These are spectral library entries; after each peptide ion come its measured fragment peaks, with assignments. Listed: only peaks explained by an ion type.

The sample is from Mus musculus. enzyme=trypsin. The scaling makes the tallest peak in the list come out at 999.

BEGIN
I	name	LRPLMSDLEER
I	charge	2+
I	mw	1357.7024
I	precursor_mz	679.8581
               m/z relative abundance         Annotation
========================================================
           102.055                222         E immonium
           158.092                147             y1-NH3
           175.119                726                 y1
           253.165                876             b2-NH3
           270.192                417                 b2
           304.161                615                 y2
           545.266                251               y9++
           546.288                465                 y4
           614.802                115          y10-NH3++
           615.303                157      y10-NH3++ 13C
           661.313                151                 y5
           748.345                110                 y6
           813.429                477                 b7
           879.383                147                 y7
          1055.556                445                 b9
          1089.523                999                 y9
          1184.595                163                b10
END
Conf.: 99%

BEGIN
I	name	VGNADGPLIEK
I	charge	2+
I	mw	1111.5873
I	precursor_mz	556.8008
               m/z relative abundance         Annotation
========================================================
           129.102                911                 a2
           130.087                204             y1-NH3
           147.113                297                 y1
           157.097                354                 b2
           158.092                251     internal NA-CO
           172.072                140        internal GN
           183.147                 57     internal PL-CO
           186.087                159        internal NA
           211.142                 57        internal PL
           258.145                324             y2-H2O
           268.165                139       internal GPL
           270.108                 72       internal DGP
           271.140                410                 b3
           276.155                332                 y2
           314.181                114                 a4
           342.176                117                 b4
           383.193                148      internal DGPL
           389.239                270                 y3
           440.175                 53             b5-NH3
           457.204                 88                 b5
           599.376                243                 y5
           656.398                999                 y6
           771.424                804                 y7
           842.461                455                 y8
           956.506                218                 y9
           996.497                294            y10-NH3
          1013.527                728                y10
END
Conf.: 99%